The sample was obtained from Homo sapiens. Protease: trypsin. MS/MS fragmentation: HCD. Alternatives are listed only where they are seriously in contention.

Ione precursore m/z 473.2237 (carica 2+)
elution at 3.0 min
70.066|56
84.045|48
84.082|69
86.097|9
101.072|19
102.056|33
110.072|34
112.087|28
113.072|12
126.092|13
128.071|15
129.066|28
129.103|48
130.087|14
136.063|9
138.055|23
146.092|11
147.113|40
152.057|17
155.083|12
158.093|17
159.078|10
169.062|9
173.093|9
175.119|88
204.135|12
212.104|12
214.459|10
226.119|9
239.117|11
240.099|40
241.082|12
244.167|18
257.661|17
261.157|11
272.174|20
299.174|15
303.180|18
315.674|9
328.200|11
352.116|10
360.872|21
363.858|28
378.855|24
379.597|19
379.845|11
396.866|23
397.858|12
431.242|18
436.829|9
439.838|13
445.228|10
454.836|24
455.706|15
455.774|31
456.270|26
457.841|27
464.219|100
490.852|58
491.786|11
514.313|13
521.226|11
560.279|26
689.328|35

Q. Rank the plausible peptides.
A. QQEEQQR
Probability: 0.98

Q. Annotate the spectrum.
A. 84.045 Imm-E-H2O; 101.072 a1; 102.056 Imm-E; 112.087 Imm-R-NH3; 158.093 y1-NH3; 175.119 y1; 239.117 b2-H2O; 240.099 b2-NH3; 303.180 y2; 431.242 y3; 464.219 prec-H2O++; 560.279 y4; 689.328 y5

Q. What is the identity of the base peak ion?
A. m/z 464.219 is identified as prec-H2O++, representing the whole peptide after loss of water.

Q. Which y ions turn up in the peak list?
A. y1, y2, y3, y4 and y5.

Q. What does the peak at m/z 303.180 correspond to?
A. m/z 303.180 is labelled y2, which refers to the last 2 residues (QR), charge 1+.